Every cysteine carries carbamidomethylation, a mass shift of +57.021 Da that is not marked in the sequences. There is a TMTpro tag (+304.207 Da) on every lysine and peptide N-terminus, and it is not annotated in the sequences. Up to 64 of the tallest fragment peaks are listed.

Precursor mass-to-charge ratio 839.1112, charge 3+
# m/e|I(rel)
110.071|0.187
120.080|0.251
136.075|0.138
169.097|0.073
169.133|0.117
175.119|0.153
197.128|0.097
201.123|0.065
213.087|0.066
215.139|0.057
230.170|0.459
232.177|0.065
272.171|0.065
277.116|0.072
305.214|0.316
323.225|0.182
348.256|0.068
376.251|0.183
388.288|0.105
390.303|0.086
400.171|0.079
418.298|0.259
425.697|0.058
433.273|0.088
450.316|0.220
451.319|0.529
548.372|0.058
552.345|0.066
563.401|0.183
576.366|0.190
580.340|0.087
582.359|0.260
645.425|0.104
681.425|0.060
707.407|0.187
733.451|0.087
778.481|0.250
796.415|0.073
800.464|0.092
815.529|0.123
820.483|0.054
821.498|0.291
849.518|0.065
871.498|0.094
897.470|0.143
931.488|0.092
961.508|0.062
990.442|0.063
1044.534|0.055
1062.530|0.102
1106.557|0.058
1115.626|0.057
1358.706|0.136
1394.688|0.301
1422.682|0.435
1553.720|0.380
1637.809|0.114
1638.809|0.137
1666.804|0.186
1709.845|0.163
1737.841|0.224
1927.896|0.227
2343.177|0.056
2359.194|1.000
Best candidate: AGFSETFLNEMIAPVMK with a sodium ion in place of a proton (+21.982 Da) (unlocalised)
Chance of being right: 0.90
Not ruled out: none
Precursor neutral mass: 2514.312 Da
Peak identities: y1+ = 451.319 | y2+ = 582.359 | y3+ = 681.425 | y4+ = 778.481 | y5+ = 849.518 | y9+ = 1358.706 | b1+ = 376.251 | b2+ = 433.273 | b3+ = 580.340 | b5+ = 796.415 | b6+ = 897.470 | b7+ = 1044.534 | b10+ = 1422.682 | b11+ = 1553.720 | b12+ = 1666.804 | b13+ = 1737.841 | a1+ = 348.256 | a3+ = 552.345 | a10+ = 1394.688 | a12+ = 1638.809 | a13+ = 1709.845 | F immonium = 120.080 | intact tag = 305.214

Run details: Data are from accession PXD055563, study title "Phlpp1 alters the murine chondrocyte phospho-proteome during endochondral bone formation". Source species: Mus musculus. The sample: material: chondrocytes; extract: total protein (unenriched); fraction: 03. Digest: trypsin. What were the spectra measured on? Orbitrap Fusion Lumos.